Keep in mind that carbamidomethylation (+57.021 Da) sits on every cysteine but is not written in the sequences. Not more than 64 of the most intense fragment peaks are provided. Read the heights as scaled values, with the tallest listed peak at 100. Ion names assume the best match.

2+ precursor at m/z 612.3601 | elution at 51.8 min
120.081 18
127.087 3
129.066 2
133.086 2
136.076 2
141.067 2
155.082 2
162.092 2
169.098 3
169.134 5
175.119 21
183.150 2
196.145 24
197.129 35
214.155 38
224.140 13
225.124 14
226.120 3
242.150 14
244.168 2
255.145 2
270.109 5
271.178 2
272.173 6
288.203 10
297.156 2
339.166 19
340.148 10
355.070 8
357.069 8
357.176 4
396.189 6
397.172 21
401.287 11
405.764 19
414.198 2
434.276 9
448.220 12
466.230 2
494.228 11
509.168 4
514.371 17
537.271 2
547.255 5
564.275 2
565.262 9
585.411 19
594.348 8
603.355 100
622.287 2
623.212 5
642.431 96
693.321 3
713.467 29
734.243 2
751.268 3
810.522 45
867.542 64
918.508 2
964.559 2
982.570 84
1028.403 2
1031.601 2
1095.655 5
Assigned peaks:
ion	m/z
precursor-H2O++	603.355
y6	642.431
y10	982.570
y9	867.542
y8	810.522
a2	214.155
y7	713.467
y1	175.119
b4-NH3	397.172
y8++	405.764
y5	585.411
b3-H2O	339.166
y4	514.371
b2	242.150
b2-NH3	225.124
b2-H2O	224.140
y3	401.287
b5-NH3	494.228
y2	288.203
b3-NH3	340.148
y9++	434.276
b6-NH3	565.262
b4-H2O	396.189
y11	1095.655
internal DGP	270.109
b3	357.176
internal GP-CO	127.087
b8-NH3	693.321
internal PA	169.098
internal GPA	226.120
internal GP	155.082
internal AG	129.066
b4	414.198
b6-H2O	564.275
y10-H2O	964.559
b7-NH3	622.287
y2-NH3	271.178
internal PAGA	297.156
b10-H2O	918.508
Proposed sequence: QLDGPAGALLLR 99%
PTMs: none
Chemical formula: C54H94N16O16
Error: +1.9 ppm
Cleavages seen: 11 of 11
Observed mass: 1222.706 Da

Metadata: The sample was taken from Homo sapiens. Tandem mass spectra were obtained by HCD.